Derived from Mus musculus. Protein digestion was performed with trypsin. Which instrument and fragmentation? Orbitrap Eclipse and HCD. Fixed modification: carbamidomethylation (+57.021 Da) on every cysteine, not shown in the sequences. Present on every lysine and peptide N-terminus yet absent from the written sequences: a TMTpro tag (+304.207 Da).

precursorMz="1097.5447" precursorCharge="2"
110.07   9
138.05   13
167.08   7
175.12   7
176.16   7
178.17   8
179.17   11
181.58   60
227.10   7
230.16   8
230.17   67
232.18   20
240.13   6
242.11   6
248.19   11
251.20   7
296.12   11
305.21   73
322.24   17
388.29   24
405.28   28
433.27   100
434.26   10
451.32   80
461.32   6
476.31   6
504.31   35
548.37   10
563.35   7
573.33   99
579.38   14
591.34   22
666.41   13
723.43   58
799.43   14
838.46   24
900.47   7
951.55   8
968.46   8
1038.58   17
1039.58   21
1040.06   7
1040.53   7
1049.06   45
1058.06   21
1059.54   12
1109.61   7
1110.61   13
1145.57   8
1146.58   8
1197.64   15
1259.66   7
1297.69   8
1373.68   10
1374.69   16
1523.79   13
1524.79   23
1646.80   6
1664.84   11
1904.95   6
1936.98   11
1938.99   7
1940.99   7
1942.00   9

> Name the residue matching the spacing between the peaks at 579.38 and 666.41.
The gap comes to 87.03. The residue that fits is serine (S), residue mass 87.03.

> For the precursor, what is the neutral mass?
Computed: 2193.075 Da. Method: (m/z − 1.00728) × 2.

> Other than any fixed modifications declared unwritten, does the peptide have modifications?
Yes, it carries phosphorylation on S3.

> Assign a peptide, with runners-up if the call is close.
* QAS[Phospho]PETSASLDGSQK: 0.99

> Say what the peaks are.
227.10: internal PE
305.21: tag ion
405.28: a1
433.27: b1
451.32: y1
476.31: a2
504.31: b2
573.33: b3-H3PO4
579.38: y2
666.41: y3
723.43: y4
799.43: b5-H3PO4
838.46: y5
900.47: b6-H3PO4
951.55: y6
1038.58: y7
1039.58: y7 iso1
1109.61: y8
1145.57: b9-H3PO4
1146.58: b9-H3PO4 iso1
1297.69: y10
1373.68: b11-H3PO4
1374.69: b11-H3PO4 iso1
1523.79: y12
1524.79: y12 iso1

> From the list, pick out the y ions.
y1, y2, y3, y4, y5, y6, y7, y8, y10 and y12.

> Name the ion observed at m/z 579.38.
The ion y2 accounts for m/z 579.38: the last 2 residues (QK), charge 1+.

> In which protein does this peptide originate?
Golgb1 protein (Golgb1, B2RWW2), residues 2987 to 3001.